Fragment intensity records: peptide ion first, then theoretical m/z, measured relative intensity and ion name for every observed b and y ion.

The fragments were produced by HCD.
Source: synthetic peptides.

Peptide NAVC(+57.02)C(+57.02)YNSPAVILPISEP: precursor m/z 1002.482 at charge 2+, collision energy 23
(116.071, 12) (y1)
(245.113, 3) (y2)
(285.156, 3) (b3)
(332.145, 8) (y3)
(542.282, 66) (y5)
(605.217, 2) (b5)
(655.366, 27) (y6)
(768.280, 2) (b6)
(768.450, 3) (y7)
(882.323, 7) (b7)
(969.355, 17) (b8)
(1035.609, 6) (y10)
(1137.445, 5) (b10)
(1236.514, 25) (b11)
(1349.598, 52) (b12)
(1462.682, 100) (b13)
(1672.819, 8) (b15)
(1719.808, 3) (y15)
(1759.851, 3) (b16)

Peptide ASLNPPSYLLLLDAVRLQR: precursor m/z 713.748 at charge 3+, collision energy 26
(159.076, 6) (b2)
(175.119, 1) (y1)
(272.160, 11) (b3)
(386.203, 12) (b4)
(483.256, 1) (b5)
(542.335, 1) (y9²⁺)
(598.877, 1) (y10²⁺)
(655.419, 2) (y11²⁺)
(736.951, 1) (y12²⁺)
(742.468, 1) (y6)
(780.467, 2) (y13²⁺)
(828.993, 15) (y14²⁺)
(877.520, 100) (y15²⁺)
(934.541, 24) (y16²⁺)
(991.083, 4) (y17²⁺)

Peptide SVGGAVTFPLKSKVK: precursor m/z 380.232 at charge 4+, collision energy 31
(147.113, 23) (y1)
(187.108, 17) (b2)
(244.129, 2) (b3)
(246.181, 7) (y2)
(267.185, 4) (y7³⁺)
(295.205, 1) (y5²⁺)
(301.151, 7) (b4)
(316.208, 2) (y8³⁺)
(351.747, 5) (y6²⁺)
(372.188, 16) (b5)
(374.276, 3) (y3)
(400.274, 100) (y7²⁺)
(444.606, 2) (y13³⁺)
(461.308, 17) (y4)
(471.256, 2) (b6)
(473.808, 21) (y8²⁺)
(524.332, 18) (y9²⁺)
(572.304, 2) (b7)
(573.866, 10) (y10²⁺)
(589.403, 24) (y5)
(609.384, 2) (y11²⁺)
(799.540, 44) (y7)
(946.608, 2) (y8)
(1047.656, 2) (y9)

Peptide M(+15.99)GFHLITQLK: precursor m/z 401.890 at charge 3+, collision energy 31
(147.113, 28) (y1)
(205.064, 2) (b2)
(245.099, 2) (b4²⁺)
(245.155, 2) (y4²⁺)
(260.197, 39) (y2)
(301.641, 1) (b5²⁺)
(301.697, 1) (y5²⁺)
(352.133, 11) (b3)
(358.239, 1) (y6²⁺)
(388.255, 12) (y3)
(408.707, 1) (b7²⁺)
(426.769, 20) (y7²⁺)
(489.191, 8) (b4)
(489.303, 100) (y4)
(500.303, 4) (y8²⁺)
(528.814, 10) (y9²⁺)
(602.276, 4) (b5)
(602.387, 48) (y5)
(715.360, 1) (b6)
(715.471, 18) (y6)
(852.530, 2) (y7)

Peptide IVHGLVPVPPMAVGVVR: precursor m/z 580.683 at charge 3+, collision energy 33
(175.119, 12) (y1)
(350.219, 8) (b3)
(358.726, 13) (b7²⁺)
(407.240, 20) (b4)
(414.742, 31) (y8²⁺)
(430.277, 10) (y4)
(463.268, 100) (y9²⁺)
(520.324, 24) (b5)
(529.346, 9) (y5)
(600.383, 18) (y6)
(619.393, 50) (b6)
(716.445, 8) (b7)
(731.423, 17) (y7)
(815.514, 24) (b8)
(828.476, 63) (y8)
(925.529, 29) (y9)
(1024.597, 4) (y10)

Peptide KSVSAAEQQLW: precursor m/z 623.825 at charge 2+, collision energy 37
(205.097, 100) (y1)
(216.134, 4) (b2)
(272.658, 4) (b6²⁺)
(315.203, 14) (b3)
(318.181, 33) (y2)
(337.179, 17) (b7²⁺)
(401.209, 11) (b8²⁺)
(402.235, 10) (b4)
(465.238, 4) (b9²⁺)
(473.272, 40) (b5)
(544.309, 67) (b6)
(574.298, 1) (y4)
(673.352, 69) (b7)
(801.410, 53) (b8)
(929.469, 53) (b9)
(1042.553, 10) (b10)